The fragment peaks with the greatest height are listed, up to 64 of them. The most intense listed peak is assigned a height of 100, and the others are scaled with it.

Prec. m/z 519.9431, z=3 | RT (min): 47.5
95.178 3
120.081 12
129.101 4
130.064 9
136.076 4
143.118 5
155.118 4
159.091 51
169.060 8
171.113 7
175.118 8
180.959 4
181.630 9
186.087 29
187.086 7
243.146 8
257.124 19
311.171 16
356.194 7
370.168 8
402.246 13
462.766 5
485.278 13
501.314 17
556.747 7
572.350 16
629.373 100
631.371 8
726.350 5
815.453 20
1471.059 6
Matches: {"ANAVATNTWGAVNLR": "99%"}
Modified residues: none
Molecular formula: C67H108N22O21
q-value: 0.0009
Measured neutral mass: 1556.807 Da
Identified fragments:
AV-CO internal 143.118
imm(W) 159.091
b2-NH3 169.060
AV internal 171.113
y1 175.118
b2 186.087
b3 257.124
b4 356.194
y3 402.246
y4 501.314
y5 572.350
y6 629.373
y7 815.453

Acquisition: Species: Arabidopsis thaliana. Sample details: material: seedlings; time: 1 week old; genotype: gyf-1 complemented with pGYF1-GYF1-GFP; treatment: GFP-Trap pull-down; extract: GFP-Trap immunoprecipitate, on-bead digest. The peptides come from proteins digested with trypsin. Data were collected with HCD fragmentation on Orbitrap Eclipse.